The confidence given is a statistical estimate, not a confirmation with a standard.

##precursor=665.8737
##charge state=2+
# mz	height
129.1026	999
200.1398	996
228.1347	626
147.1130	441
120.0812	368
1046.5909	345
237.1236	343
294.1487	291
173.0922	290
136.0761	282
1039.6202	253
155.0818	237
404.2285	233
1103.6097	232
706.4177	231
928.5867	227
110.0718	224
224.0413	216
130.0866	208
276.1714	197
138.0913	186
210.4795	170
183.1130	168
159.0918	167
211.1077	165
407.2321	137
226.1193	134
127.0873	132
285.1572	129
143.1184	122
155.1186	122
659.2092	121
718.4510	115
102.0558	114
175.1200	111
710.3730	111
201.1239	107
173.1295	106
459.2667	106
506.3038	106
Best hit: NLGPSGVTVVIM[Oxidation]K, probability 99%
Mods: oxidation on M12
Formula: C58H103N15O18S
Monoisotopic mass: 1329.7326 Da
Matched intensity: 53%
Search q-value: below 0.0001
Protein: Phosphoserine aminotransferase (serC, P80862)
Protein positions: 195-207
Peak annotations:
129.10 → y1-H2O
200.14 → a2
228.13 → b2
147.11 → y1
1046.59 → y10
294.15 → y2
1039.62 → y11-CH4SO
1103.61 → y11
706.42 → y6
130.09 → y1-NH3
211.11 → b2-NH3
407.23 → y3
285.16 → b3
459.27 → int. VVIM[Oxidation]
506.30 → y4

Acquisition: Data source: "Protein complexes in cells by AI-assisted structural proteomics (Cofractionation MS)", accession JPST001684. Organism of origin: Bacillus subtilis subsp. subtilis str. 168. Sample conditions: strain: 168. The protease used was trypsin. What were the spectra measured on? Q Exactive.